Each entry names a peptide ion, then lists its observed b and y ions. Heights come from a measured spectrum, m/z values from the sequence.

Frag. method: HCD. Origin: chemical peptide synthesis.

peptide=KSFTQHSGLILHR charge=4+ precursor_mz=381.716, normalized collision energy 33
156.59 110 y2^2
175.12 999 y1
213.13 100 y3^2
216.13 10 b2
269.68 50 y4^2
311.52 20 y8^3
312.18 839 y2
326.22 10 y5^2
354.73 20 y6^2
363.20 30 b3
365.19 50 b6^2
387.89 10 y10^3
398.25 50 y7^2
408.70 60 b7^2
425.26 789 y3
436.91 10 y11^3
437.21 170 b8^2
464.25 30 b4
466.77 180 y8^2
493.76 80 b9^2
538.35 190 y4
581.33 70 y10^2
592.31 20 b5
651.43 30 y5
654.86 10 y11^2
708.45 100 y6
729.37 10 b6
795.48 140 y7
873.42 20 b8
932.54 50 y8
986.51 20 b9

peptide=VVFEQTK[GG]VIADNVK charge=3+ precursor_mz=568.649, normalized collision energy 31
147.11 270 y1
199.14 679 b2
360.22 180 y3
475.26 330 b4
500.79 90 y8^2
546.29 839 y5
551.32 120 y9^2
603.31 110 b5
615.35 150 b10^2
659.37 999 y6
679.87 190 y11^2
753.40 819 y12^2
758.44 719 y7
802.94 210 y13^2
1000.58 160 y8
1101.63 170 y9

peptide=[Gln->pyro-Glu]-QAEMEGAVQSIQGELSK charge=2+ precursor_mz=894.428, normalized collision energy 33
147.11 370 y1
183.08 110 b2
234.14 300 y2
312.12 999 b3
347.23 370 y3
443.16 599 b4
476.27 130 y4
533.29 579 y5
572.20 320 b5
629.22 859 b6
661.35 440 y6
700.26 480 b7
774.44 270 y7
799.33 90 b8
861.47 589 y8
989.53 719 y9
1088.59 629 y10
1159.63 170 y11
1216.65 659 y12
1345.70 150 y13

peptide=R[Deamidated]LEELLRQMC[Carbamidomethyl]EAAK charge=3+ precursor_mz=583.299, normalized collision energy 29
147.11 30 y1
218.15 20 y2
271.18 10 b2
289.19 20 y3
497.23 70 y8^2
553.78 100 y9^2
610.32 130 y10^2
665.83 30 b10^2
674.84 360 y11^2
709.30 10 y6
730.36 100 b11^2
739.36 999 y12^2
795.90 190 y13^2
837.36 20 y7

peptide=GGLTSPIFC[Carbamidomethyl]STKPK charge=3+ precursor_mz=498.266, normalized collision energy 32
115.05 40 b2
147.11 50 y1
228.13 130 b3
244.17 270 y2
329.18 90 b4
360.69 30 y6^2
372.26 60 y3
416.21 20 b5
434.22 80 y7^2
473.31 30 y4
490.77 50 y8^2
539.29 999 y9^2
560.34 190 y5
582.81 350 y10^2
626.35 10 b7
633.33 180 y11^2
689.87 10 y12^2
720.37 280 y6
867.44 579 y7
980.52 120 y8
1077.58 150 y9
1164.61 10 y10

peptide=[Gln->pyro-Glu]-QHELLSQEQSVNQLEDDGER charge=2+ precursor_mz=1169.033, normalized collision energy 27
175.12 80 y1
249.10 100 b2
304.16 20 y2
361.18 350 y3
378.14 549 b3
476.21 170 y4
491.22 999 b4
591.24 210 y5
604.31 519 b5
691.34 130 b6
720.28 240 y6
819.40 100 b7
833.36 180 y7
948.44 230 b8
961.42 90 y8
980.47 30 y17^2
1044.99 30 y18^2
1075.47 480 y9
1076.50 330 b9
1163.53 90 b10
1174.53 150 y10
1261.57 330 y11
1262.60 160 b11
1376.64 70 b12
1389.62 220 y12
1504.70 70 b13
1518.67 210 y13
1617.79 50 b14
1646.73 110 y14
1733.76 320 y15
1746.83 40 b15
1846.84 100 y16
1861.86 20 b16
1959.93 30 y17
1976.88 30 b17

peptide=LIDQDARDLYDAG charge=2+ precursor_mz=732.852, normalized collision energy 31
147.08 270 y2
227.18 579 b2
262.10 140 y3
342.20 200 b3
425.17 50 y4
464.23 170 b8^2
520.77 50 b9^2
585.29 40 b5
602.30 20 b10^2
659.82 180 b11^2
809.38 70 y7
812.43 70 b7
880.42 270 y8
927.45 300 b8
995.44 210 y9
1040.54 430 b9
1123.50 190 y10
1203.60 310 b10
1238.53 999 y11
1318.63 250 b11
1351.61 70 y12

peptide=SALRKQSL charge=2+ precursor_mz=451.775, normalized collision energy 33
132.10 669 y1
159.08 999 b2
219.13 509 y2
342.71 260 b6^2
372.74 190 y6^2
386.23 380 b7^2
408.26 270 y7^2
428.26 270 b4
556.36 579 b5
631.39 330 y5
684.42 450 b6
744.47 649 y6
771.45 130 b7

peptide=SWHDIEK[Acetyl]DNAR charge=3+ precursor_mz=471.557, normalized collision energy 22
175.12 40 y1
238.12 10 y4^2
246.16 90 y2
274.12 40 b2
320.15 20 b5^2
323.17 330 y5^2
360.20 310 y3
384.67 130 b6^2
387.69 80 y6^2
411.18 40 b3
444.23 10 y7^2
469.72 380 b7^2
475.23 999 y4
526.20 200 b4
527.24 110 b8^2
570.28 150 y9^2
584.26 10 b9^2
639.29 230 b5
645.33 370 y5
663.32 30 y10^2
768.33 280 b6
774.37 60 y6
938.44 30 b7

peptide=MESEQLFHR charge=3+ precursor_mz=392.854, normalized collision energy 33
156.59 40 y2^2
175.12 719 y1
230.13 60 y3^2
261.09 140 b2
286.67 20 y4^2
312.18 649 y2
348.12 30 b3
350.70 30 y5^2
415.22 40 y6^2
458.74 70 y7^2
459.25 999 y3
477.16 30 b4
523.26 10 y8^2
572.33 559 y4
700.39 320 y5
829.43 90 y6
916.46 40 y7

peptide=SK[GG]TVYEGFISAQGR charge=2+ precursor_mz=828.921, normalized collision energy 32
175.12 50 y1
232.14 60 y2
330.18 230 b2
360.20 50 y3
431.22 270 b3
518.27 240 y5
530.29 70 b4
631.35 150 y6
693.36 40 b5
778.42 90 y7
822.40 20 b6
835.44 539 y8
964.48 490 y9
1127.55 999 y10
1139.57 20 b9
1226.61 430 b10
1327.66 769 y12

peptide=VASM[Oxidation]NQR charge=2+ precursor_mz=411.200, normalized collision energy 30
171.11 380 b2
175.12 280 y1
258.14 40 b3
282.63 30 y4^2
303.18 70 y2
326.15 170 y5^2
361.67 40 y6^2
417.22 360 y3
564.26 190 y4
651.29 999 y5
722.33 619 y6

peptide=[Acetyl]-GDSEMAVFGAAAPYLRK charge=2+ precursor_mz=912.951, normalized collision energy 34
147.11 70 y1
215.07 70 b2
302.10 230 b3
303.21 50 y2
416.30 30 y3
431.14 999 b4
547.31 30 y10^2
562.18 619 b5
596.85 30 y11^2
632.36 20 y12^2
633.22 539 b6
676.41 300 y5
732.29 110 b7
747.45 170 y6
818.49 230 y7
889.53 110 y8
936.38 20 b9
946.55 539 y9
1093.62 729 y10
1192.68 270 y11
1263.72 200 y12
1394.76 90 y13